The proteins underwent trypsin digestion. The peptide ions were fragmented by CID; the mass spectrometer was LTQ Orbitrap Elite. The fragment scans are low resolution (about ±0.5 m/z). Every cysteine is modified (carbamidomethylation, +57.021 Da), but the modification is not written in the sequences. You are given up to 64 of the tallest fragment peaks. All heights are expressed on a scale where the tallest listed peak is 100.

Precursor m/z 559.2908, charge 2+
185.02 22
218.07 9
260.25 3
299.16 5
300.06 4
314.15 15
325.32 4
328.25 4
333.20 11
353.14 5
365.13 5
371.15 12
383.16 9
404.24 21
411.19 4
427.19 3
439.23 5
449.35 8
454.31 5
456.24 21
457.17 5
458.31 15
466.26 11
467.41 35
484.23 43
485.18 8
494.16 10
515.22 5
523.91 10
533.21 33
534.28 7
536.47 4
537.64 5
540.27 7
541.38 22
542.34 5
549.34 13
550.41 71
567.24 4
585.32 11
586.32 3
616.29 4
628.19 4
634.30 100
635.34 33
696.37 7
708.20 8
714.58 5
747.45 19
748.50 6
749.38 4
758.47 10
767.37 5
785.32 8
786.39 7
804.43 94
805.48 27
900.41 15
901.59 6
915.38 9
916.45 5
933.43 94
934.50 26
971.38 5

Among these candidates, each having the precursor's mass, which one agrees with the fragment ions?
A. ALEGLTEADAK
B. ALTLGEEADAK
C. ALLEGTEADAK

Selected: A, ALEGLTEADAK.

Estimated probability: 99%
Ions assigned: 185.02 -> b2; 218.07 -> y2; 314.15 -> b3; 333.20 -> y3; 353.14 -> b4-18; 371.15 -> b4; 404.24 -> y4; 456.24 -> a5; 458.31 -> y9-18(2+); 466.26 -> b5-18; 467.41 -> y9(2+); 484.23 -> b5; 485.18 -> b5 13C; 515.22 -> y5-18; 523.91 -> y10(2+); 533.21 -> y5; 534.28 -> y5 13C; 550.41 -> precursor-18(2+); 567.24 -> b6-18; 585.32 -> b6; 586.32 -> b6 13C; 616.29 -> y6-18; 634.30 -> y6; 635.34 -> y6 13C; 696.37 -> b7-18; 747.45 -> y7; 748.50 -> y7 13C; 767.37 -> b8-18; 785.32 -> b8; 804.43 -> y8; 805.48 -> y8 13C; 900.41 -> b9; 901.59 -> b9 13C; 915.38 -> y9-18; 933.43 -> y9; 934.50 -> y9 13C; 971.38 -> b10